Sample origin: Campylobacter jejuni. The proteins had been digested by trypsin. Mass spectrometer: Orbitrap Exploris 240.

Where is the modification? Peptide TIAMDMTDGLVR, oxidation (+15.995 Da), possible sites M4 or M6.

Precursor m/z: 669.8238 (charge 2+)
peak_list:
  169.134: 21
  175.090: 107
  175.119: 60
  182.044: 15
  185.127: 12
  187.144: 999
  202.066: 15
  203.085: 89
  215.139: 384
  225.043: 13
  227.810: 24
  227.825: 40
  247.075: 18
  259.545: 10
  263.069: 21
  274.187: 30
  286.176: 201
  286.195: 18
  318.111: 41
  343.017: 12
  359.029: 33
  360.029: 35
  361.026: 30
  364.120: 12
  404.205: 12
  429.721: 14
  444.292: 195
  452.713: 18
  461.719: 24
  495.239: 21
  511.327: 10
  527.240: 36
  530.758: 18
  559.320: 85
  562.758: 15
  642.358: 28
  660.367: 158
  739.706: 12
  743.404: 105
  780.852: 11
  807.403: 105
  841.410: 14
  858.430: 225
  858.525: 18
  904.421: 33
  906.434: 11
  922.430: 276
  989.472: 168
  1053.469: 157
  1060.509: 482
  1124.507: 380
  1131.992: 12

Answer: M6 (TIAMDM[Oxidation]TDGLVR). y8++ at 461.719, y7+ at 807.403 and y8+ at 922.430: consistent with M6, not with M4.

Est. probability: 99%
Peak annotations: 175.119 (y1+), 274.187 (y2+), 444.292 (y4+), 559.320 (y5+), 660.367 (y6+), 807.403 (y7+), 404.205 (y7++), 922.430 (y8+), 461.719 (y8++), 1053.469 (y9+), 527.240 (y9++), 1124.507 (y10+), 562.758 (y10++), 215.139 (b2+), 286.176 (b3+), 642.358 (y6-H2O+), 743.404 (y7-CH4SO+), 858.430 (y8-CH4SO+), 904.421 (y8-H2O+), 429.721 (y8-CH4SO++), 452.713 (y8-H2O++), 989.472 (y9-CH4SO+), 495.239 (y9-CH4SO++), 1060.509 (y10-CH4SO+), 530.758 (y10-CH4SO++), 187.144 (a2+), 175.090 (internal AM-CO), 185.127 (internal IA), 203.085 (internal AM), 247.075 (internal MD), 263.069 (internal DM[Oxidation]), 318.111 (internal AMD), 364.120 (internal DM[Oxidation]T)